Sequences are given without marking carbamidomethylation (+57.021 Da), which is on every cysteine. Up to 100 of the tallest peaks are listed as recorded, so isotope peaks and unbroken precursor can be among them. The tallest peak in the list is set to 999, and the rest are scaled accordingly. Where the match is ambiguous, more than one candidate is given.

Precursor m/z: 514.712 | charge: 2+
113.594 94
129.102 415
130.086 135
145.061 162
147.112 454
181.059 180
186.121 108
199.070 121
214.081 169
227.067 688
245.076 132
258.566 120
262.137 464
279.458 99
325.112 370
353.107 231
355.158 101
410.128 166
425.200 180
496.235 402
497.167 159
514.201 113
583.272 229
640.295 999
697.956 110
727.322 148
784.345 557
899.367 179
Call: EDGSGSAYDK
Estimated confidence: very high
Also possible: -
Formula: C41H61N11O20
Calculated monoisotopic mass: 1027.4094 Da
Explained intensity: 72%
Backbone bonds with an ion: 9 of 9
Taxon: Homo sapiens
Observed mass: 1027.409 Da
Order not shown by the fragments: none
Peak identities:
129.102 y1-H2O
130.086 y1-NH3
145.061 internal-GS
147.112 y1
227.067 b2-H2O
245.076 b2
262.137 y2
355.158 y7-H2O^2
425.200 y3
496.235 y4
583.272 y5
640.295 y6
727.322 y7
784.345 y8
899.367 y9

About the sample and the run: The sample was taken from Homo sapiens. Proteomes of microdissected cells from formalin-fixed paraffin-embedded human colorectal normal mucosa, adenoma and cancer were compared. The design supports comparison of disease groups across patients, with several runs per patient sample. Sample details: material: colorectal tissue, microdissected cells (FFPE); clinical group: adenoma. The protease here was trypsin. Fragmented using HCD.